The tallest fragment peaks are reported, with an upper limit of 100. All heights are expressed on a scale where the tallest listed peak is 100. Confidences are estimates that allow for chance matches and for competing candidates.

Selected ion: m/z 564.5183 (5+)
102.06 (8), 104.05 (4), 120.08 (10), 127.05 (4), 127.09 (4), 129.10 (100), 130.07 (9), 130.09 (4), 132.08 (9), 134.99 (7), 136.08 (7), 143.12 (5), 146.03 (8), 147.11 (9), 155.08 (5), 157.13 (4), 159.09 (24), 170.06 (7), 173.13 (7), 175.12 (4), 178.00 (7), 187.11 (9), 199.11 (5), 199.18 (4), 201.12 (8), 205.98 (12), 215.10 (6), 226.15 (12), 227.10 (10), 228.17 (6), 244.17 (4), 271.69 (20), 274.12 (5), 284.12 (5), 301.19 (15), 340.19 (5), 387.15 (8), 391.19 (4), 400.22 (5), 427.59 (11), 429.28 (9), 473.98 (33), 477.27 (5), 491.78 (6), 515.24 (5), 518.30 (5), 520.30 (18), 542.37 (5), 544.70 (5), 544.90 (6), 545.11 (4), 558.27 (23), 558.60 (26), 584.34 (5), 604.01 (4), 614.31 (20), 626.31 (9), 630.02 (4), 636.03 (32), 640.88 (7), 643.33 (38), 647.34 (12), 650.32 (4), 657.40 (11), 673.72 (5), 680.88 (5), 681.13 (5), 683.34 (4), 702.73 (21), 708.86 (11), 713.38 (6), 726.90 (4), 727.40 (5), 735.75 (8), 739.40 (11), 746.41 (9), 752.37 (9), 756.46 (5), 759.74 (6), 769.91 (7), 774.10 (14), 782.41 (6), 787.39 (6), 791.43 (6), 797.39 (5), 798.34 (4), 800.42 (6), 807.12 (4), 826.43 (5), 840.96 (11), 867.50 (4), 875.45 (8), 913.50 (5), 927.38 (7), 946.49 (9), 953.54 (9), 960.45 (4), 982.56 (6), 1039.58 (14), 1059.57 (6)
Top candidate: VKGDVDVSLPKVEGDLKGPEVDIKGPK (99%)
Modifications: none
Molecular formula: C125H212N32O41
Calculated monoisotopic mass: 2817.5488 Da
Mass error: +2.2 ppm
Share of listed intensity explained: 52%
Source protein: Neuroblast differentiation-associated protein AHNAK (AHNAK, Q09666)
Taxon: Homo sapiens
Observed mass: 2817.555 Da
Stretches of unproven order: G3-D4, P10-K11, G14-D15, P19-E20
Fragment ions: imm. E at 102.06, y1-18 at 129.10, y1-17 at 130.09, y1 at 147.11, y2-18 at 226.15, b2 at 228.17, y2 at 244.17, y5^2 at 271.69, int. GPE at 284.12, y3 at 301.19, int. GDVD at 387.15, b4 at 400.22, y12^3 at 427.59, y4 at 429.28, y9^2 at 491.78, y10^2 at 520.30, y5 at 542.37, y26^5 at 544.70, y26^5 13C at 544.90, y26^5 13C2 at 545.11, y11^2 at 584.34, b6 at 614.31, int. PKVEGD at 626.31, y18^3 at 636.03, y12^2 at 640.88, y6 at 657.40, y19^3 at 673.72, y20^3 at 702.73, b7 at 713.38, y14^2 at 726.90, y21^3 at 735.75, y7 at 756.46, b22^3 at 759.74, b15^2 at 769.91, y22^3 at 774.10, b8-18 at 782.41, y15^2 at 791.43, b8 at 800.42, y23^3 at 807.12, y16^2 at 840.96, y8-18 at 867.50, b9 at 913.50, y18^2 at 953.54, y9 at 982.56, y10 at 1039.58

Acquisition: The origin of the sample is Homo sapiens. Sample conditions: strain: HCC1937; material: cells; extract: HLA class I bound peptides (immunoprecipitation); method: Q Exactive. Dissociation method: HCD.